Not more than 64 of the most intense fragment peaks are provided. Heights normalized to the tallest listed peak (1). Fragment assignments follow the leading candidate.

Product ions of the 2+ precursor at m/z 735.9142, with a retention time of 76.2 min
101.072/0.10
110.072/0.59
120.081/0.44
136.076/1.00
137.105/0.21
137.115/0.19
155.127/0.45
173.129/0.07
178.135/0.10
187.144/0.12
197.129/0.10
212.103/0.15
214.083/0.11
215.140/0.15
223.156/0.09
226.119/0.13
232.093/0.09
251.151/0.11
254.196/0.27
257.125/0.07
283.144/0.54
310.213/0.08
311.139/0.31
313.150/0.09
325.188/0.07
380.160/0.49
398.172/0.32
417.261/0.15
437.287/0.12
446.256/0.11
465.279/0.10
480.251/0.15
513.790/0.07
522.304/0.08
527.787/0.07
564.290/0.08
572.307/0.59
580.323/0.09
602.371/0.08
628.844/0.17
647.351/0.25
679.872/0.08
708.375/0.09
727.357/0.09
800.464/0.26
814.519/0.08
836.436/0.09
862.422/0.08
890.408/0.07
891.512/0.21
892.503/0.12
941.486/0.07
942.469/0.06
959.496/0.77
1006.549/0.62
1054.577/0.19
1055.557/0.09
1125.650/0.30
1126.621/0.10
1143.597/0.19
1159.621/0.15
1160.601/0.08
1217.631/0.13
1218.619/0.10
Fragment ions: 155.127 is y1 +K[+8.0142]; 254.196 is y2 +V; 417.261 is y3 +Y; 580.323 is y4 +Y; 708.375 is y5 +Q; 836.436 is y6 +Q; 1006.549 is y8 +GL; 1143.597 is y9 +H; 572.307 is y9^2; 628.844 is y10^2 +L; 215.140 is b2 +LT; 465.279 is b4 +LH; 522.304 is b5 +G; 891.512 is b8 +LQQ; 446.256 is b8^2; 1054.577 is b9 +Y; 527.787 is b9^2; 1217.631 is b10 +Y; 137.115 is y1-H2O; 197.129 is b2-H2O; 310.213 is b3-H2O; 187.144 is a2; 437.287 is a4; 223.156 is int. LH-CO; 251.151 is int. LH; 257.125 is int. QQ; 101.072 is immonium Q; 110.072 is immonium H; 136.076 is immonium Y
Interpretation: LTLHGLQQYYVK[+8.0142], 0.99
Chemical formula: C63[13C]6H107N15[15N]2O18 | Precursor error: +1.1 ppm | Cleavages seen: 10 of 11 | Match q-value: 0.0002

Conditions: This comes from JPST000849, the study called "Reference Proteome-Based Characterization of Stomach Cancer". The sample was taken from Homo sapiens. Proteins were digested with trypsin. How were the spectra acquired? On Q Exactive, using HCD.